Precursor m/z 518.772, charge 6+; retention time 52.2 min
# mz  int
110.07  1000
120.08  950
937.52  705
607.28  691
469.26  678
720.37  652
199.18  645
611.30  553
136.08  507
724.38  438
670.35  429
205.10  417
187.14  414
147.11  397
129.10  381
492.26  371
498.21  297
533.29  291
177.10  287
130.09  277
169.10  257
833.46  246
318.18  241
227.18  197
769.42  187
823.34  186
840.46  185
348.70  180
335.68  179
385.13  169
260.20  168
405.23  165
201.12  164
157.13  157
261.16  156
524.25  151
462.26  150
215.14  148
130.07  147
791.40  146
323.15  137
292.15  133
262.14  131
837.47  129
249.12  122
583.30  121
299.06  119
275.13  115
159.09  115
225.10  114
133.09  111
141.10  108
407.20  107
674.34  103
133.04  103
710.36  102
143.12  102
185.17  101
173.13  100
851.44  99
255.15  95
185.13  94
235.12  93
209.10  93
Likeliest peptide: LLSHC(cam)LLVTLANHHPSEFTPAVHASLDK 90%
Monoisotopic mass: 3106.6022 Da | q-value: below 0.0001 | Order not fixed by the main ion series: S3-C5, V8-T19, S25-L26
Fragment annotation: 110.07 imm(H), 120.08 imm(F), 129.10 y1-H2O+, 130.09 y1-NH3+, 133.04 imm(C(cam)), 141.10 int(PA-CO), 147.11 y1+, 157.13 int(LA-CO), 169.10 int(PA), 173.13 int(LS-CO), 185.13 int(LA), 187.14 int(TL-CO), 199.18 a2+, 201.12 int(LS), 209.10 int(HA), 215.14 int(TL), 225.10 int(SH), 227.18 b2+, 235.12 int(HP), 249.12 int(FT), 262.14 y2+, 275.13 int(HH), 323.15 int(ANH), 335.68 y6++, 385.13 int(SHC(cam)), 462.26 y4+, 469.26 y9++, 498.21 int(LSHC(cam)), 533.29 y5+, 583.30 a5+, 611.30 b5+, 670.35 y6+, 724.38 b6+, 769.42 y7+, 837.47 b7+, 840.46 y8+, 937.52 y9+
Another precursor seems to contribute: GFLIDGYPR (2+), giving 205.10 b2+, 318.18 b3+, 492.26 y4+, 607.28 y5+, 720.37 y6+, 833.46 y7+

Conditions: organism=Oryctolagus cuniculus. Experimental condition: material: brain-derived extracellular vesicles. The sample was digested using trypsin. Instrument = Orbitrap Exploris 240.